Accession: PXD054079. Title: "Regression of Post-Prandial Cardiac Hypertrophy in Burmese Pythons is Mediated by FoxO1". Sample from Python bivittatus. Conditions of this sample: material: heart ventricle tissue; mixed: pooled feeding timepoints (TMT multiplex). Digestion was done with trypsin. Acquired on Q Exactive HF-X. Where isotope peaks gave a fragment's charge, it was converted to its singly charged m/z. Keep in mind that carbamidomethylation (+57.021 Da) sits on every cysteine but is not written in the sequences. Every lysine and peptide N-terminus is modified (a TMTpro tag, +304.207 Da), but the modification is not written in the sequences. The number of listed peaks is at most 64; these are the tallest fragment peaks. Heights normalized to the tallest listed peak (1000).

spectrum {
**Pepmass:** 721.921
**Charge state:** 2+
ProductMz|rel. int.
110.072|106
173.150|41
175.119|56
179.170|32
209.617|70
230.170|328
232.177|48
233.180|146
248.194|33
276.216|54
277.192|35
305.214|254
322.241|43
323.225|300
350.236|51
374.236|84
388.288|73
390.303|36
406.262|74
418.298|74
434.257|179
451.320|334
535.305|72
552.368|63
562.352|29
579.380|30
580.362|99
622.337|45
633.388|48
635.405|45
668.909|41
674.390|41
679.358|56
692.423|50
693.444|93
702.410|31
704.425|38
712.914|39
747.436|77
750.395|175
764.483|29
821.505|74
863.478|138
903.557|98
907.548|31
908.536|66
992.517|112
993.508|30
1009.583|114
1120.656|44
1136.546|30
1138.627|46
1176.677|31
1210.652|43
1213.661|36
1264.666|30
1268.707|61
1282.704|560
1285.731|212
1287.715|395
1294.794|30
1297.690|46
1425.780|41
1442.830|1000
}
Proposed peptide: ETSGALEK 99%
Formula: C50[13C]14H109N11[15N]4O21
Matched intensity: 45%
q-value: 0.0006
Peaks accounted for: 451.32 y1; 580.36 y2; 693.44 y3; 764.48 y4; 821.51 y5; 908.54 y6; 1009.58 y7; 434.26 b1; 535.31 b2; 622.34 b3; 679.36 b4; 750.40 b5; 863.48 b6; 992.52 b7; 562.35 y2-H2O; 374.24 y4-NH3++; 406.26 a1; 712.91 prec-H2O++; 1442.83 prec; 305.21 intact tag; 993.51 b7 iso1